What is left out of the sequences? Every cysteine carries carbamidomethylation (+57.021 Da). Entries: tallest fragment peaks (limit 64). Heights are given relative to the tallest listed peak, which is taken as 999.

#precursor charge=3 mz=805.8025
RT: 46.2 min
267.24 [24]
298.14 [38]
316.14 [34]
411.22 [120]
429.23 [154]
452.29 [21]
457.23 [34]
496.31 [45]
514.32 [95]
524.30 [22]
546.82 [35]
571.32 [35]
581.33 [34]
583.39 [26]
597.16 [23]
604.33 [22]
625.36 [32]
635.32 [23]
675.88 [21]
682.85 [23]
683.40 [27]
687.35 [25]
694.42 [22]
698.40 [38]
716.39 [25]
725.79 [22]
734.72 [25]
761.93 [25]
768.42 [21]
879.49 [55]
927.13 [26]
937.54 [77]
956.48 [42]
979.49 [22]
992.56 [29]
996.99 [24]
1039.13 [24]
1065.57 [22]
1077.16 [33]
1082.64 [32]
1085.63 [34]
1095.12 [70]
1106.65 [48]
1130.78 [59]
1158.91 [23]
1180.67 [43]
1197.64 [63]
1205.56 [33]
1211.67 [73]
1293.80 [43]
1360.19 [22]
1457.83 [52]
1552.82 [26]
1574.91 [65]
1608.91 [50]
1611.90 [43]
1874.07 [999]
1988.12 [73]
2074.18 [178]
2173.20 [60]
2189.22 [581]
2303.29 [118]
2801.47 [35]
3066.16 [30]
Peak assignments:
b4-18 411.22
b4 429.23
b5-18 524.30
y5 581.33
y6 694.42
y8 879.49
y17^2 937.54
y9 992.56
y20^2 1095.12
b11 1211.67
y17 1874.07
y19 2074.18
y20 2189.22
Leading candidate: LLDSLPSDTRLVLLNAIYLSAK
Probability: 0.90
PTMs: none
Chemical formula: C110H187N27O33
Calculated monoisotopic mass: 2414.3785 Da
Mass error: +3.0 ppm
Explained intensity: 56%
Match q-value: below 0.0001
Protein match: Plasma protease C1 inhibitor (SERPING1, P05155)
Observed mass: 2414.386 Da
Order not fixed by the main ion series: P6-L11, V12-L13, N15-A16, Y18-K22

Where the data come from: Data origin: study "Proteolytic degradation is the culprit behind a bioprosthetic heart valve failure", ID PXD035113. The sample was obtained from Homo sapiens. The digesting enzyme was trypsin. Instrument = maXis.